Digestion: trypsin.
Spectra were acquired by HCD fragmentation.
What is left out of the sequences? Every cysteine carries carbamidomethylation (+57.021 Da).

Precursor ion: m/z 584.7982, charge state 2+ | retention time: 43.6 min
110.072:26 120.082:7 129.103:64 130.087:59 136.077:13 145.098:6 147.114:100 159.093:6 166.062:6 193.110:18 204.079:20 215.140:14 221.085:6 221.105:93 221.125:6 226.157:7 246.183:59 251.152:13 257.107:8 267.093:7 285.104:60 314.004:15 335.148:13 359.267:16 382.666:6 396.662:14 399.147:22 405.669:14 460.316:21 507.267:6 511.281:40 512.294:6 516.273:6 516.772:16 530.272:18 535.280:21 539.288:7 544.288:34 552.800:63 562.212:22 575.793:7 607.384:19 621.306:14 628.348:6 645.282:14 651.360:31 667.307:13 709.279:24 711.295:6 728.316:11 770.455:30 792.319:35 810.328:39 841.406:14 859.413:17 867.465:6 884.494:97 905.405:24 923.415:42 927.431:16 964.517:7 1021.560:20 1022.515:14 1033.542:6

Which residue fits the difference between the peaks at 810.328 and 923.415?
The separation is 113.087, consistent with leucine or isoleucine (L/I) at residue mass 113.084.

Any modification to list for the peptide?
Yes; oxidation on M1.

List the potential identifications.
M[Oxidation]HNYFTLVK (99%)

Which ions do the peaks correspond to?
147.114 y1, 246.183 y2, 359.267 y3, 460.316 y4, 607.384 y5, 770.455 y6, 884.494 y7, 1021.560 y8, 511.281 y8²⁺, 285.104 b2, 399.147 b3, 562.212 b4, 709.279 b5, 810.328 b6, 405.669 b6²⁺, 923.415 b7, 129.103 y1-H2O, 130.087 y1-NH3, 867.465 y7-NH3, 221.105 b2-CH4SO, 267.093 b2-H2O, 335.148 b3-CH4SO, 645.282 b5-CH4SO, 792.319 b6-H2O, 396.662 b6-H2O²⁺, 859.413 b7-CH4SO, 905.405 b7-H2O, 257.107 a2, 552.800 precursor-CH4SO²⁺, 575.793 precursor-H2O²⁺, 215.140 int TL, 110.072 Imm-H, 120.082 Imm-F, 136.077 Imm-Y